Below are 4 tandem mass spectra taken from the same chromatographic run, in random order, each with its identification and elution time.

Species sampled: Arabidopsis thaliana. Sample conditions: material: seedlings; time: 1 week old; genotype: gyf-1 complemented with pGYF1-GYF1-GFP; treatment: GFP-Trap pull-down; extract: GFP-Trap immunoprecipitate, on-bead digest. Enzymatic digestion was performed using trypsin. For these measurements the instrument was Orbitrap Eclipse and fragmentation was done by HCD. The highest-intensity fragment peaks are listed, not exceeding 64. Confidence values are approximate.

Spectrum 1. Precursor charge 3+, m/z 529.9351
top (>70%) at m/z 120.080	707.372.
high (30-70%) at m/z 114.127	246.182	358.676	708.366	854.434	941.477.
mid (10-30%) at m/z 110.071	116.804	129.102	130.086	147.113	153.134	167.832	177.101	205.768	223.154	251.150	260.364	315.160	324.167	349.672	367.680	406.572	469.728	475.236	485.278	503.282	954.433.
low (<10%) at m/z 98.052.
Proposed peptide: LHSHATSFGFQEVK
Reliability: 99%
Ions assigned: 120.080 immonium F | 707.372 y_6 | 941.477 y_8 | 246.182 y_2 | 358.676 b_7-H2O²⁺ | 854.434 y_7 | 251.150 b_2 | 147.113 y_1 | 324.167 b_6²⁺ | 129.102 y_1-H2O | 367.680 b_7²⁺ | 469.728 b_9²⁺ | 130.086 y_1-NH3 | 315.160 b_6-H2O²⁺ | 475.236 b_4 | 485.278 y_4-H2O | 503.282 y_4 | 110.071 immonium H | 223.154 a_2
tR = 28.4 min

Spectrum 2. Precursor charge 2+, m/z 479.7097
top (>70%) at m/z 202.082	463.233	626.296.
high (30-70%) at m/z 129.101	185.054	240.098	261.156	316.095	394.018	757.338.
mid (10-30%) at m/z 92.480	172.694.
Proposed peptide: SNMYAMNK
Reliability: 99%
Ions assigned: 202.082 b_2 | 463.233 y_4 | 626.296 y_5 | 261.156 y_2 | 316.095 b_3-NH3 | 757.338 y_6 | 129.101 y_1-H2O | 185.054 b_2-NH3
tR = 17.4 min

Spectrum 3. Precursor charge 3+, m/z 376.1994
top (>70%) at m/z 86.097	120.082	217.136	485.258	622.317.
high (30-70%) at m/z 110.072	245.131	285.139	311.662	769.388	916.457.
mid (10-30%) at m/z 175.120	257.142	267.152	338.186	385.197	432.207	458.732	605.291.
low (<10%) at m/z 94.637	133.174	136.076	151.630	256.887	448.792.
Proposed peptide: LPFFHFYR
Reliability: 99%
Ions assigned: 86.097 immonium L/I | 217.136 internal PF-CO | 120.082 immonium F | 485.258 y_3 | 622.317 y_4 | 769.388 y_5 | 311.662 y_4²⁺ | 110.072 immonium H | 285.139 internal FH | 245.131 internal PF | 916.457 y_6 | 338.186 y_2 | 458.732 y_6²⁺ | 175.120 y_1 | 432.207 internal FFH | 385.197 y_5²⁺ | 605.291 y_4-NH3 | 257.142 internal FH-CO | 136.076 immonium Y
tR = 58.5 min

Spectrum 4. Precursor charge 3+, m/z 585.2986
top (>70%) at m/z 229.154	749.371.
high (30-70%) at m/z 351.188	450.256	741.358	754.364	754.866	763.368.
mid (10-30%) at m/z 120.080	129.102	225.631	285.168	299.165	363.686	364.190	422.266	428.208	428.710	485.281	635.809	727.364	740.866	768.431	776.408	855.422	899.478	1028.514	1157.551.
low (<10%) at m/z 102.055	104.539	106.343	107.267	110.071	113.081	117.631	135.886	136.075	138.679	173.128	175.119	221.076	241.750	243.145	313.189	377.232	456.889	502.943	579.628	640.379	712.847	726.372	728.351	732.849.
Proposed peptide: RGHVFEEMQRPGTPL
Reliability: 99%
Ions assigned: 229.154 y_2 | 763.368 b_13²⁺ | 450.256 b_4 | 351.188 b_3 | 754.866 b_13-NH3²⁺ | 754.364 b_13-H2O²⁺ | 120.080 immonium F | 1157.551 y_10 | 899.478 y_8 | 428.208 b_7²⁺ | 363.686 b_6²⁺ | 1028.514 y_9 | 635.809 b_10²⁺ | 768.431 y_7 | 225.631 b_4²⁺ | 299.165 b_5²⁺ | 855.422 b_7 | 285.168 internal QR | 579.628 precursor-NH3³⁺ | 640.379 y_6 | 712.847 b_12²⁺ | 726.372 b_6 | 102.055 immonium E | 110.071 immonium H
tR = 35.4 min